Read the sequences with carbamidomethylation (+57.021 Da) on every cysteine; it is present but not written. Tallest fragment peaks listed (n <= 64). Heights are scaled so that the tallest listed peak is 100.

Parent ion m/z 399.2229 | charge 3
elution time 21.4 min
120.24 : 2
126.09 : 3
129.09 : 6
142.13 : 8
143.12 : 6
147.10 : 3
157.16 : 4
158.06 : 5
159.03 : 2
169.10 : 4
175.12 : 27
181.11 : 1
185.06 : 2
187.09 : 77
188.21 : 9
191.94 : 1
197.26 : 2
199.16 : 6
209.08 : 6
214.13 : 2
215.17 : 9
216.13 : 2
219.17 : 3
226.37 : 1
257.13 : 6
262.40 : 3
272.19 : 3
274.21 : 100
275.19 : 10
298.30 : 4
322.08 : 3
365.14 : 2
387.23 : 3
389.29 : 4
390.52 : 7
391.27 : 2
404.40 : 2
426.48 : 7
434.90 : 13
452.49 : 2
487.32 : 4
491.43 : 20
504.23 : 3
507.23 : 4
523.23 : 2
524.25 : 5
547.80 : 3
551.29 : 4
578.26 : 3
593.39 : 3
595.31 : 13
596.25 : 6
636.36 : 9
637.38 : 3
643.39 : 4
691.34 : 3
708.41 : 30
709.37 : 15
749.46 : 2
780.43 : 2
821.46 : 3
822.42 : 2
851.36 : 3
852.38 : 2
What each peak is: y1-H2O at 157.16, y1 at 175.12, a2 at 187.09, b2 at 215.17, y2 at 274.21, y3 at 389.29, b7++ at 404.40, y7++ at 434.90, y8++ at 491.43, y4 at 504.23, y9++ at 547.80
Peptide: TLIAHRDDVR (confidence 99%)
Mods: none | Precursor error: -0.0 ppm | Matched intensity: 51% | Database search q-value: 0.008 | Species: Mycolicibacterium smegmatis | Order taken from the database: A4-R6

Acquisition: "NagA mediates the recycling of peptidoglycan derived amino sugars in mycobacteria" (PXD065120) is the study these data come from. The sample originates from Mycolicibacterium smegmatis. Conditions of this sample: material: whole cells; medium: Middlebrook 7H9; time: mid-exponential phase (OD600 0.8); genotype: nagA deletion mutant. Cleavage enzyme: trypsin. For these measurements the instrument was Orbitrap Fusion. MS2 resolution: low (0.5 m/z tolerance).